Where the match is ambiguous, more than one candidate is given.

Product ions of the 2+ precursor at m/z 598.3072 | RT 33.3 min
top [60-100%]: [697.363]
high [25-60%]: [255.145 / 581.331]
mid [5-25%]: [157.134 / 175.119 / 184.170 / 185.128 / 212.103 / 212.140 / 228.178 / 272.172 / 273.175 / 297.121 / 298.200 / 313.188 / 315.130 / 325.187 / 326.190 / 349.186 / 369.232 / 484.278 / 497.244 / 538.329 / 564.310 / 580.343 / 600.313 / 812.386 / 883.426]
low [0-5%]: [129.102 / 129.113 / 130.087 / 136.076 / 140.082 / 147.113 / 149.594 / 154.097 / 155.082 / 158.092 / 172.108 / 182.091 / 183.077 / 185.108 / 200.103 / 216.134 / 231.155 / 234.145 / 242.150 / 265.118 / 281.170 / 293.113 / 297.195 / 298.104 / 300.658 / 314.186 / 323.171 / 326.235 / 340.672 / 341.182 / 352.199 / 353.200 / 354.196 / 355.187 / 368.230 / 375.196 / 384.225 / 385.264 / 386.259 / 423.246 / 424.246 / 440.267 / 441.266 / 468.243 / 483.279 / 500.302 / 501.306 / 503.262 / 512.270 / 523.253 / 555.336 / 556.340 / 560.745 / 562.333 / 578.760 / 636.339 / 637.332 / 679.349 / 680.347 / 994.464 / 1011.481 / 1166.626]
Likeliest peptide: ALQADPPQAER, 0.99
Mods: none | Molecular formula: C50H82N16O18 | Precursor error: +0.5 ppm | Matched intensity: 40% | Cleavages seen: 8 of 10 | Source protein: Amyloid beta precursor like protein 1 (APLP1, P51693) | Residues: 398-408 | Observed mass: 1194.600 Da | Cleavage: one end was not made by the enzyme | Residues the ladder does not order: A1-L2, A9-E10
Matched peaks: immonium R (129.113), a2 (157.134), y1-NH3 (158.092), y1 (175.119), b2 (185.128), y5++ (300.658), b3 (313.188), internal QAD (315.130), internal PPQ (323.171), y6-NH3++ (340.672), y6++ (349.186), y3 (375.196), b4 (384.225), y9-H2O++ (497.244), y4 (503.262), internal PPQAE (523.253), y5 (600.313), y6-H2O (679.349), y6-NH3 (680.347), y6 (697.363), y7 (812.386), y8 (883.426), y9-NH3 (994.464), y9 (1011.481)

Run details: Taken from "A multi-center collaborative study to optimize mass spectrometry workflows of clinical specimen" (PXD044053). The sample analysed here came from Homo sapiens. Digestion was done with trypsin. The technique used to fragment the peptides was HCD.